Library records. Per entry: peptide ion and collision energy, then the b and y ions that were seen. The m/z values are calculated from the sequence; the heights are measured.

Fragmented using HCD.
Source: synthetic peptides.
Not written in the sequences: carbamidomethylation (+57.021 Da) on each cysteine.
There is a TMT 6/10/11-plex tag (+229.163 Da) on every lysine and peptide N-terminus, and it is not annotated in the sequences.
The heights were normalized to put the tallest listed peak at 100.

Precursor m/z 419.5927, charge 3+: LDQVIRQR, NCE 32
175.119	27	y1
230.143	2	y3++
303.178	10	y2
343.254	9	b1
400.248	86	y6++
457.762	13	y7++
458.281	100	b2
459.279	17	y3
477.800	13	b6++
541.830	11	b7++
671.431	2	y5
798.492	4	b5
799.490	3	y6
914.517	3	y7

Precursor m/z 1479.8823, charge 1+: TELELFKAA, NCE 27
460.260	6	b2
518.350	16	y3
665.418	17	y4
702.387	14	b4
778.502	29	y5
815.471	24	b5
907.545	7	y6
962.540	31	b6
1020.629	16	y7
1319.797	100	b7
1390.835	71	b8

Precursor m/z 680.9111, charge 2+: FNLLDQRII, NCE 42
132.102	1	y1
245.186	4	y2
377.239	19	b1
401.287	5	y3
491.282	34	b2
529.346	100	y4
558.822	9	b7++
604.366	36	b3
644.373	4	y5
717.450	16	b4
757.457	3	y6
832.477	46	b5
870.541	2	y7
960.535	5	b6
984.584	6	y8

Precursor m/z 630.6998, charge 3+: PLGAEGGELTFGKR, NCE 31
175.119	27	y1
295.203	4	y3++
327.223	2	b1
368.737	10	y4++
419.261	8	y5++
440.307	26	b2
475.803	100	y6++
497.328	12	b3
568.366	15	b4
589.398	4	y3
597.346	60	y9++
661.867	13	y10++
697.408	49	b5
725.896	73	y12++
736.467	7	y4
754.430	7	b6
782.438	26	y13++
811.451	16	b7
837.514	13	y5
858.490	54	b13++
940.494	82	b8
950.598	5	y6
1053.578	10	b9
1154.625	6	b10
1193.684	7	y9
1322.727	4	y10
1393.764	3	y11
1450.785	6	y12
1563.869	3	y13

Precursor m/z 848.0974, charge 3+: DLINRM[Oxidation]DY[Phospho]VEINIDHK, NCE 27
257.171	16	y2++
314.684	8	y3++
345.197	20	b1
371.226	7	y4++
376.276	30	y1
421.258	4	b5++
428.248	13	y5++
458.281	6	b2
484.790	15	y6++
494.776	4	b6++
513.335	100	y2
549.311	4	y7++
552.289	34	b7++
571.365	3	b3
628.362	29	y3
673.804	6	b8++
720.360	8	y9++
723.339	13	b9++
741.446	12	y4
787.860	28	b10++
844.402	28	b11++
855.489	15	y5
901.423	25	b12++
957.965	19	b13++
968.573	6	y6
1015.479	47	b14++
1084.008	6	b15++
1097.615	4	y7
1099.548	6	y15++
1439.713	6	y9

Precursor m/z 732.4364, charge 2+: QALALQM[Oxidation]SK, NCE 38
358.229	100	b1
376.276	47	y1
429.266	88	b2
463.308	37	y2
542.350	68	b3
610.343	4	y3
613.387	69	b4
726.471	32	b5
738.402	4	y4
851.486	2	y5
854.530	18	b6
922.523	2	y6
1035.607	1	y7
1106.644	2	y8

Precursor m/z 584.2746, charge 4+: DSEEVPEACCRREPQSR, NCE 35
175.119	17	y1
244.135	3	y4++
310.174	2	y7+++
345.197	18	b1
386.707	4	y6++
432.229	7	b2
440.540	39	y10+++
487.262	22	y4
515.905	48	y12+++
548.928	22	y13+++
561.272	38	b3
591.942	5	y14+++
616.305	8	y5
616.612	11	b13+++
660.306	6	y10++
663.967	11	y16+++
690.314	100	b4
720.660	6	b16+++
773.354	35	y12++
789.383	23	b5
1015.478	4	b7

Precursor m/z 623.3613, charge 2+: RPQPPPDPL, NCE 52
132.102	2	y1
229.155	100	y2
344.182	5	y3
354.721	90	b4++
386.271	45	b1
403.248	35	b5++
441.234	2	y4
451.774	3	b6++
483.324	64	b2
509.288	2	b7++
538.287	18	y5
611.383	26	b3
635.340	2	y6
708.435	3	b4
860.451	3	y8
1017.568	3	b7

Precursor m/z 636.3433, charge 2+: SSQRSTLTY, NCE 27
182.081	11	y1
283.129	33	y2
317.202	9	b1
344.701	19	b4++
370.701	3	y6++
388.217	10	b5++
404.234	4	b2
438.740	13	b6++
495.283	30	b7++
545.806	100	b8++
740.394	6	y6
868.452	6	y7
876.474	3	b6
955.484	10	y8
989.558	9	b7
1090.605	4	b8

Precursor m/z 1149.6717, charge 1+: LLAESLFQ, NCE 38
147.076	5	y1
294.145	7	y2
343.254	100	b1
456.338	84	b2
527.375	53	b3
656.418	78	b4
743.450	72	b5
856.534	13	b6
1003.603	5	b7

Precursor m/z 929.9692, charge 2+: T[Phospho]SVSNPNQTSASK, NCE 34
376.276	26	y1
411.184	33	b1
463.308	37	y2
534.345	12	y3
597.285	13	b3
621.377	36	y4
722.425	26	y5
798.360	29	b5
850.483	14	y6
1061.579	100	y8
1175.622	18	y9
1262.654	37	y10
1361.722	8	y11
1448.754	26	y12

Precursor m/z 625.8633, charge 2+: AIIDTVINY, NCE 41
182.081	7	y1
296.124	6	y2
301.207	21	b1
414.291	38	b2
527.375	25	b3
642.402	100	b4
743.450	79	b5
842.518	21	b6
955.603	1	b7

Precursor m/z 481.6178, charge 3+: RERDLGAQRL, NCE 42
132.102	6	y1
193.639	7	b1++
288.203	5	y2
336.211	28	b3++
386.271	12	b1
393.725	32	b4++
416.262	8	y3
464.770	7	y8++
478.777	10	b6++
487.299	13	y4
514.296	30	b7++
515.314	12	b2
529.291	10	y9++
544.320	100	y5
578.325	63	b8++
657.404	50	y6
772.431	19	y7